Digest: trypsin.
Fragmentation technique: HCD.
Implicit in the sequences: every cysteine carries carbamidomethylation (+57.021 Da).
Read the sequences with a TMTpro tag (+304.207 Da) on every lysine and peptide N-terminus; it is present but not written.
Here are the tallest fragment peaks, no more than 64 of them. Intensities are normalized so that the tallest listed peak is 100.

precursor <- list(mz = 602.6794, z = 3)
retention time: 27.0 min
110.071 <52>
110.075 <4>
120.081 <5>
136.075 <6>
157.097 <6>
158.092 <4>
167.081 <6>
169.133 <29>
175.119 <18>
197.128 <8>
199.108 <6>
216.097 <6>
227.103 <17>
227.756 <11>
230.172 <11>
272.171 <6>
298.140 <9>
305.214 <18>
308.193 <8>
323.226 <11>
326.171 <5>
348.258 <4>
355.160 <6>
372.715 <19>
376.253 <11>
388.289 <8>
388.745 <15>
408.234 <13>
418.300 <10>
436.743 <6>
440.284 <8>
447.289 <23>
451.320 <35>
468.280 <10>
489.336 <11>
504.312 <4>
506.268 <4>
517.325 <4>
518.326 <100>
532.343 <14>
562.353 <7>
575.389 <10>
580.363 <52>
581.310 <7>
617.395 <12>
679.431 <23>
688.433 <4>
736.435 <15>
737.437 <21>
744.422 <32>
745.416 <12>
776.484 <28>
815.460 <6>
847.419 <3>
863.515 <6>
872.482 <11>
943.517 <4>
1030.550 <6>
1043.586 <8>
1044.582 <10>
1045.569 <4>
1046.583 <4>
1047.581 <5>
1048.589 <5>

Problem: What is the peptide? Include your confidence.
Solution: AAAPEAGASPVEK
Confidence in the match: very strong

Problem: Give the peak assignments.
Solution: b3 (518.326), y2 (580.363), y1 (451.320), b5 (744.422), internal PV-CO (169.133), y4 (776.484), y3 (679.431), b2 (447.289), tag ion (305.214), internal PE (227.103), y4^2 (388.745), b1 (376.253), b7 (872.482), internal APE (298.140), internal PV (197.128), y2-H2O (562.353), b9 (1030.550), internal GAS (216.097), internal PEAG (355.160), internal PE-CO (199.108), b6 (815.460), y5 (863.515), internal PVE (326.171), b8 (943.517), a1 (348.258)

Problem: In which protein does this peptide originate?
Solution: Myristoylated alanine-rich C-kinase substrate (MARCKS, P29966), residues 93 to 105.

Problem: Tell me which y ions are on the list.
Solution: y1, y2, y3, y4 and y5.